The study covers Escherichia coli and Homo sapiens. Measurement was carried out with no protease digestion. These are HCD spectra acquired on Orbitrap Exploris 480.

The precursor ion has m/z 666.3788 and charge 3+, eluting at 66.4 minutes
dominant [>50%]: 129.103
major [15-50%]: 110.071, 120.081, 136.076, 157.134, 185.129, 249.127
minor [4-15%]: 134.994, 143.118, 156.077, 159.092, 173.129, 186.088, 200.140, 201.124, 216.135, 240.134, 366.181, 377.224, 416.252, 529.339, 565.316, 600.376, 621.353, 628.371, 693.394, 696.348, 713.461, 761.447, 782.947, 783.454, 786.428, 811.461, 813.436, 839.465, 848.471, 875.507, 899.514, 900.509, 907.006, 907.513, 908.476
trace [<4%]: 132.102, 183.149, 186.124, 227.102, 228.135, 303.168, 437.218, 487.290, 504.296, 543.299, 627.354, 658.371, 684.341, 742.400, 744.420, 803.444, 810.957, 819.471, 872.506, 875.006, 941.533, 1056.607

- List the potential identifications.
  ALSSKLISQQKAFFAKMV
Confidence in the match: 99%

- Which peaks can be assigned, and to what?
  249.127 y2 | 377.224 y3 | 742.400 y6 | 813.436 y7 | 941.533 y8 | 907.006 y16^2 | 185.129 b2 | 487.290 b5 | 600.376 b6 | 713.461 b7 | 1056.607 b10 | 628.371 b12^2 | 810.957 b15^2 | 875.006 b16^2 | 811.461 y14-NH3^2 | 783.454 b8-NH3 | 693.394 b13-NH3^2 | 157.134 a2 | 303.168 int. SSK | 366.181 int. AFF | 416.252 int. LSSK | 437.218 int. AFFA | 120.081 imm F | 875.507 b16^2 13C | 907.513 y16^2 13C

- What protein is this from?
  T-complex protein 1 subunit eta (CCT7, Q99832, Homo sapiens), residues 162 to 179.

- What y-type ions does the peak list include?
  y2, y3, y6, y7, y8 and y16.

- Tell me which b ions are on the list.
  b2, b5, b6, b7, b10, b12, b15 and b16.